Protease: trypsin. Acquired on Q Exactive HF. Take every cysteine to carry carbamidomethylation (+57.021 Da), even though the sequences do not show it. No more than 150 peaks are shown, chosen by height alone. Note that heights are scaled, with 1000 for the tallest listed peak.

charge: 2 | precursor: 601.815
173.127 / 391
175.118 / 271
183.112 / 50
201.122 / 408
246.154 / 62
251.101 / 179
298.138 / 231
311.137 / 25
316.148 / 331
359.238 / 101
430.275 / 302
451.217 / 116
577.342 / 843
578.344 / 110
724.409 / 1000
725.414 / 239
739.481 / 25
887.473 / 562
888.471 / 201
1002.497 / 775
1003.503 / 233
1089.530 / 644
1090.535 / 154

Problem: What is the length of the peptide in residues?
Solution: The peptide is 10 residues long.

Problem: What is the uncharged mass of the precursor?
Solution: Result 1201.615 Da; calc: (m/z − 1.00728) × 2.

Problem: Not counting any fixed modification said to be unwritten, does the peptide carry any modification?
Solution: No modification to report.

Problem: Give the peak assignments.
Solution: y1 175.118, y2 246.154, y3 359.238, y4 430.275, y5 577.342, y6 724.409, y7 887.473, y8 1002.497, y9 1089.530, b2 201.122, b3 316.148, b2-H2O 183.112, b3-H2O 298.138, a2 173.127, internal YF 311.137, y5 13C 578.344, y6 13C 725.414, y7 13C 888.471, y8 13C 1003.503, y9 13C 1090.535

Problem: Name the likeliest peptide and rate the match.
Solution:
* LSDYFFALAR | 0.99

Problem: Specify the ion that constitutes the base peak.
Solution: It is y6 at m/z 724.409: the last 6 residues (FFALAR), charge 1+.

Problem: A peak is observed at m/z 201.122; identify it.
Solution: The annotation at m/z 201.122 is b2, which stands for the first 2 residues (LS), charge 1+.

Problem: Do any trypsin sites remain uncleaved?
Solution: None present.